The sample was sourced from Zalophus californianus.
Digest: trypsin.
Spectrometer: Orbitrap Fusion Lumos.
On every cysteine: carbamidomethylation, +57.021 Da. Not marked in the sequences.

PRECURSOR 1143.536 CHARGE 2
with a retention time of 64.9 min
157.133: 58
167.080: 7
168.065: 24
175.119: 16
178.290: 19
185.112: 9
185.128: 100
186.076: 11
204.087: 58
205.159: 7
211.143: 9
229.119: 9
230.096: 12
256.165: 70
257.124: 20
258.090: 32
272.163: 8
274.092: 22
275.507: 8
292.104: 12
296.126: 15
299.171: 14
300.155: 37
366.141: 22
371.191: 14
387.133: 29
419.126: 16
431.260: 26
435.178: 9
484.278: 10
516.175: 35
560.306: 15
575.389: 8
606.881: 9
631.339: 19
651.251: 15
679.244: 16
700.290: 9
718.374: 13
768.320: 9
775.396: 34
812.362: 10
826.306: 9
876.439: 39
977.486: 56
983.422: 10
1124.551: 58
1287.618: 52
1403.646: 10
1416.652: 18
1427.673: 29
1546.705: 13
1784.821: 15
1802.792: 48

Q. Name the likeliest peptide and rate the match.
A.
1) ALALDPCEEYFTTGSAEGNIK [99%]

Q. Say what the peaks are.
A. 185.13 is b(2)+ | 256.17 is b(3)+ | 1124.55 is y(11)+ | 157.13 is a(2)+ | 977.49 is y(10)+ | 1287.62 is y(12)+ | 1802.79 is y(16)+ | 876.44 is y(9)+ | 300.16 is int ALD | 516.18 is int PCEE | 775.40 is y(8)+ | 258.09 is int PC | 387.13 is int PCE | 431.26 is y(4)+ | 631.34 is y(6)+ | 1416.65 is y(13)+ | 560.31 is y(5)+ | 718.37 is y(7)+ | 230.10 is int PC-CO | 484.28 is b(5)+ | 826.31 is int PCEEYF | 229.12 is int LD

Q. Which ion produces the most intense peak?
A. The ion b(2)+ accounts for m/z 185.128: the first 2 residues (AL), charge 1+.